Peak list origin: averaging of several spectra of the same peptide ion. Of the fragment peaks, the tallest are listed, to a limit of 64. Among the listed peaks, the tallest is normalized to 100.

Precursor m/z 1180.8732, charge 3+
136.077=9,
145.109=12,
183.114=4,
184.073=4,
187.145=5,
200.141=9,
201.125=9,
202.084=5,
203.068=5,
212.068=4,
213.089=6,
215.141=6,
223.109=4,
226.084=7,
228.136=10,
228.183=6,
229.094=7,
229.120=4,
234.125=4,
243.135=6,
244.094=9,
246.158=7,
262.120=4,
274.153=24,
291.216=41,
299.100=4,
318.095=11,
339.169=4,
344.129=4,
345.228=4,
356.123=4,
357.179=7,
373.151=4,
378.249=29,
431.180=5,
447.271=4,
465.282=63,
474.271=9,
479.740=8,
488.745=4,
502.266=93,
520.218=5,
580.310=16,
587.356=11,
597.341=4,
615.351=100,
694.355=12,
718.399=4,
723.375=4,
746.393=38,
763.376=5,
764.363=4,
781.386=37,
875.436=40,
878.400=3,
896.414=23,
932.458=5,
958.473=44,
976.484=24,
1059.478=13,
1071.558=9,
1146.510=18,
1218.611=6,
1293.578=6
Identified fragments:
136.077	imm. Y
145.109	intact tag
183.114	internal LS-H2O
184.073	internal SN-H2O
187.145	internal TI-CO
200.141	internal NL-CO
201.125	internal LS
202.084	internal SN
203.068	internal SD
215.141	internal TI
226.084	internal EN-H2O
228.136	internal NL
229.094	internal NN
229.120	internal VE
234.125	internal NF-CO
243.135	internal EL
244.094	internal EN
246.158	a1
262.120	internal NF
274.153	b1
291.216	y1
318.095	internal SDD
339.169	y5-NH3 2+
345.228	a2
357.179	internal IEN
373.151	internal GSNN
378.249	y2
431.180	internal LSDD
447.271	y3-H2O
465.282	y3
474.271	a3
502.266	b3
580.310	y4
587.356	a4
597.341	b4-H2O
615.351	b4
694.355	y5
718.399	a5
746.393	b5
763.376	y6-H2O
764.363	y6-NH3
781.386	y6
875.436	b6
878.400	y7-H2O
896.414	y7
958.473	b7-H2O
976.484	b7
1059.478	y8
1071.558	b8-H2O
1146.510	y9
1218.611	b9
1293.578	y10
Hits: {"[iTRAQ4plex]-EVELMETIENLSDDIGSNNFSYDSNDSSK[iTRAQ4plex]": "99%"}
Mods: an iTRAQ 4-plex tag on the N-terminus and an iTRAQ 4-plex tag on K29
Elemental formula: C142[13C]6H230N36[15N]2O60S
Cleavages seen: 17 of 28
Residues whose order the peaks leave open: V2-E3, I8-E9, N10-N19

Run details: Sample: Plasmodium falciparum. Tandem mass spectra were obtained by HCD.